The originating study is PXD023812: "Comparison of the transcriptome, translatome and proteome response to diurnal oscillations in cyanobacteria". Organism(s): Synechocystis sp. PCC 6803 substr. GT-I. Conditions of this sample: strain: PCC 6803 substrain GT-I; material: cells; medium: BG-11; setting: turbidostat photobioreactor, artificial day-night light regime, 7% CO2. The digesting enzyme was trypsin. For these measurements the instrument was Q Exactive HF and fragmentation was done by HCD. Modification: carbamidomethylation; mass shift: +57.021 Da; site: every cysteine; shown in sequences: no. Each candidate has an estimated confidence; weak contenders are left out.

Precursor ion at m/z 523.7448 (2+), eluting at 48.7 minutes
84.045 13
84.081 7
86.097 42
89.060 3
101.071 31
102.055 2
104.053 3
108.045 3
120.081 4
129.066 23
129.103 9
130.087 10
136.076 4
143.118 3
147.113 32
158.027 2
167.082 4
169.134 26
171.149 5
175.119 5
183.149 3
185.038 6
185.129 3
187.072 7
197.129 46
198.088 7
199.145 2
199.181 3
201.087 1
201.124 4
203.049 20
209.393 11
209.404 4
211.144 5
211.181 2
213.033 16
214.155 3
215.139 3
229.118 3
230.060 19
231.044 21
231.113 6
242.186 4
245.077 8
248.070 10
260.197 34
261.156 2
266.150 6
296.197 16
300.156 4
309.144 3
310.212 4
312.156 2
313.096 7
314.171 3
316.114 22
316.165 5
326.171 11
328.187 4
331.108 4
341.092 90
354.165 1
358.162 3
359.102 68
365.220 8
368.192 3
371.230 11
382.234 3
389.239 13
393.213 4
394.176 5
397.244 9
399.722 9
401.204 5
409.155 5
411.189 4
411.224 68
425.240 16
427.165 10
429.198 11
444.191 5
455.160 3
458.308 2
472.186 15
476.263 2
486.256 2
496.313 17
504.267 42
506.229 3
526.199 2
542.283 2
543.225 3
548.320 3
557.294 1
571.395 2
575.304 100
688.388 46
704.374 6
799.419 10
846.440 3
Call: CSQ(-17.03)LADELK (more likely than not)
Annotated peaks: Imm-E-H2O (84.045) | Imm-K-NH3 (84.081) | Imm-L/I (86.097) | Imm-E (102.055) | y1-H2O (129.103) | y1-NH3 (130.087) | y1 (147.113) | LA internal (185.129) | AD internal (187.072) | b2-H2O (230.060) | y2-H2O (242.186) | DE internal (245.077) | b2 (248.070) | y2 (260.197) | LAD internal (300.156) | SQ(-17.03)L internal (312.156) | ADE internal (316.114) | a3 (331.108) | b3-H2O (341.092) | DEL internal (358.162) | b3 (359.102) | y3-H2O (371.230) | y3 (389.239) | Q(-17.03)LAD internal (411.189) | LADE internal (429.198) | a4 (444.191) | b4-NH3 (455.160) | b4 (472.186) | y4-H2O (486.256) | y4 (504.267) | b5-NH3 (526.199) | b5 (543.225) | y5-H2O (557.294) | y5 (575.304) | y6 (688.388) | y7 (799.419)